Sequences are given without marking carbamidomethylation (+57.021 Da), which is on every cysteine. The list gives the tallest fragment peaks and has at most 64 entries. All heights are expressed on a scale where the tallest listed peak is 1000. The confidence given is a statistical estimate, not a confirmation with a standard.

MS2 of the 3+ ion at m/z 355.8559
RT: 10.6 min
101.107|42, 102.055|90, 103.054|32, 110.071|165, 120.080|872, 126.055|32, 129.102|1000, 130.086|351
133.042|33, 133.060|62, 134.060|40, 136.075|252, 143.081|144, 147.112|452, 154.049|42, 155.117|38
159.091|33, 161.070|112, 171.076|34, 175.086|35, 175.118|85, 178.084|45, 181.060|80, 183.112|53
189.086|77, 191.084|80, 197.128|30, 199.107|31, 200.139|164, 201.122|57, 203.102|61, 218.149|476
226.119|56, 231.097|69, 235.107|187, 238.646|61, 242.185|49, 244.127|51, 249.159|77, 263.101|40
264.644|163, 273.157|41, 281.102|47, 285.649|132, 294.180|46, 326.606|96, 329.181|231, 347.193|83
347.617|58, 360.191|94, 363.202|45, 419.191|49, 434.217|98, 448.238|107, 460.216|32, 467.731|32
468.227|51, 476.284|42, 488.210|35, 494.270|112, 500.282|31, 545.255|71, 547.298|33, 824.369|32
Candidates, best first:
- LKDFNTEAK	confident
PTMs: none
Formula: C47H76N12O16
Monoisotopic mass: 1064.5502 Da
Precursor error: -4.1 ppm
Bond coverage: 5 of 8
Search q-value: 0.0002
Protein: EGF-like domain-containing protein (LOC106606371, A0A1S3S0Q1)
Protein's organism: Salmo salar
Order taken from the database: L1-K2, D3-N5
Matched peaks:
101.107|42 "imm(K)", 102.055|90 "imm(E)", 103.054|32 "?", 110.071|165 "?", 120.080|872 "imm(F)", 126.055|32 "?", 129.102|1000 "y(1)-H2O", 130.086|351 "y(1)-NH3"
133.042|33 "?", 133.060|62 "?", 134.060|40 "?", 136.075|252 "?", 143.081|144 "?", 147.112|452 "y(1)", 154.049|42 "?", 155.117|38 "?"
159.091|33 "?", 161.070|112 "?", 171.076|34 "?", 175.086|35 "?", 175.118|85 "?", 178.084|45 "?", 181.060|80 "?", 183.112|53 "?"
189.086|77 "?", 191.084|80 "?", 197.128|30 "?", 199.107|31 "?", 200.139|164 "y(2)-H2O", 201.122|57 "y(2)-NH3", 203.102|61 "int TE-CO", 218.149|476 "y(2)"
226.119|56 "?", 231.097|69 "int TE", 235.107|187 "int DF-CO", 238.646|61 "?", 242.185|49 "b(2)", 244.127|51 "b(4)-NH3++", 249.159|77 "?", 263.101|40 "int DF"
264.644|163 "?", 273.157|41 "?", 281.102|47 "?", 285.649|132 "?", 294.180|46 "?", 326.606|96 "?", 329.181|231 "y(3)-H2O", 347.193|83 "y(3)"
347.617|58 "?", 360.191|94 "b(6)++", 363.202|45 "?", 419.191|49 "?", 434.217|98 "?", 448.238|107 "y(4)", 460.216|32 "?", 467.731|32 "y(8)-H2O++"
468.227|51 "y(8)-NH3++", 476.284|42 "?", 488.210|35 "?", 494.270|112 "?", 500.282|31 "?", 545.255|71 "y(5)-NH3", 547.298|33 "?", 824.369|32 "y(7)"

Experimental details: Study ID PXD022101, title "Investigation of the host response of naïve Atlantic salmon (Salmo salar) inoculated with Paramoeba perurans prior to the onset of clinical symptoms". The sample derives from Salmo salar. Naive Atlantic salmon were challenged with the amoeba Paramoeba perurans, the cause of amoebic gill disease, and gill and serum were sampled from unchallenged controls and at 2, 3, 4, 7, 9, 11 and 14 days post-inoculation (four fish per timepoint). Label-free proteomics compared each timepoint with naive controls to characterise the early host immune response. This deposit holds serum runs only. Conditions of this sample: material: blood serum. Protease used: trypsin. Note that the data were acquired on Q Exactive with HCD fragmentation.